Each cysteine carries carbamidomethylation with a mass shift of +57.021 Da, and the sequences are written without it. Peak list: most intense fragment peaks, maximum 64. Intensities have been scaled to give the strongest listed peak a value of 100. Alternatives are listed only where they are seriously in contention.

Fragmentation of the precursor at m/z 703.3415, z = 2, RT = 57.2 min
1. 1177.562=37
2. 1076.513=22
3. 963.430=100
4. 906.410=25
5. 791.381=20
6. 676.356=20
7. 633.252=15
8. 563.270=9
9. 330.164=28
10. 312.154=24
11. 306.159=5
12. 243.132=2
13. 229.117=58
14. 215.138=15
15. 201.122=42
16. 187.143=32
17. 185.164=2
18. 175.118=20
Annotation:
- 963.430: y8
- 229.117: b2
- 201.122: a2
- 1177.562: y10
- 187.143: TL-CO internal
- 330.164: b3
- 906.410: y7
- 312.154: b3-H2O
- 1076.513: y9
- 791.381: y6
- 676.356: y5
- 175.118: y1
- 215.138: TL internal
- 563.270: y4
- 306.159: y2
Putative IDs:
- VETLGDDIAWMR [99%]
PTMs: none
Calculated monoisotopic mass: 1404.6708 Da
Precursor error: -1.6 ppm
Explained intensity: 96%
Backbone bonds with an ion: 9 of 11
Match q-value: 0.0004
Residues the ladder does not order: V1-E2, A9-W10

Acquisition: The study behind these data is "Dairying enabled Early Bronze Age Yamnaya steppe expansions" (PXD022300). Sample details: organism: Homo sapiens; material: dental calculus (ancient). Digestion was done with trypsin. The peptides were measured on Q Exactive HF.